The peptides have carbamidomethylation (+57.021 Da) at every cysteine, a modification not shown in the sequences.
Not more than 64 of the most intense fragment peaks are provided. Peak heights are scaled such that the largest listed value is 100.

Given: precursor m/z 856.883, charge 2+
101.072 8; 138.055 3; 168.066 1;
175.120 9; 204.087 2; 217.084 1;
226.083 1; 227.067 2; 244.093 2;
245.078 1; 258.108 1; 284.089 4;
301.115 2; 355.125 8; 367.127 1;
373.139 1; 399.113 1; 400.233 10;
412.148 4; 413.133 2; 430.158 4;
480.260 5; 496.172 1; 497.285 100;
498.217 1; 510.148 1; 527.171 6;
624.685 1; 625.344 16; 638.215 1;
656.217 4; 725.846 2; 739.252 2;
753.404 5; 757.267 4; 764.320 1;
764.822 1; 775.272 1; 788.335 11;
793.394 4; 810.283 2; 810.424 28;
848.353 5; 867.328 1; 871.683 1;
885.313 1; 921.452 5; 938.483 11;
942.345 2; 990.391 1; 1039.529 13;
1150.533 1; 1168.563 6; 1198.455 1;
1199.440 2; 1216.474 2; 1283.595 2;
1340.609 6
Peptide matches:
1. ENQ[+0.9840]GDETQGQQPPQR (60%)
2. EN[+0.9840]QGDETQGQQPPQR (35%)
Same sequence; the site is what is uncertain.
From protein: Y-box-binding protein 1 (YBX1, P67809)
Measured neutral mass: 1711.751 Da
Peak annotations (first sequence):
Q immonium 101.072
y1 175.120
int(DE-CO) 217.084
b2-H2O 226.083
b2-NH3 227.067
b2 244.093
int(DE) 245.078
int(NQ[+0.9840]G) 301.115
b3-H2O 355.125
b3 373.139
y3 400.233
b4-H2O 412.148
b4-NH3 413.133
b4 430.158
y4-NH3 480.260
y4 497.285
b5-H2O 527.171
y5 625.344
b6-H2O 656.217
y6 753.404
b7-H2O 757.267
b7 775.272
y7-NH3 793.394
y7 810.424
b8-H2O 885.313
y8-NH3 921.452
y8 938.483
b9-H2O 942.345
y9 1039.529
y10 1168.563
b11-H2O 1198.455
b11-NH3 1199.440
b11 1216.474
y11 1283.595
y12 1340.609

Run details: Organism: Homo sapiens. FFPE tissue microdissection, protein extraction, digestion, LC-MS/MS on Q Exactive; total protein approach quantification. Sample details: material: colorectal tissue, microdissected cells (FFPE); clinical group: cancer. Protease used: trypsin. Fragmentation mode: HCD.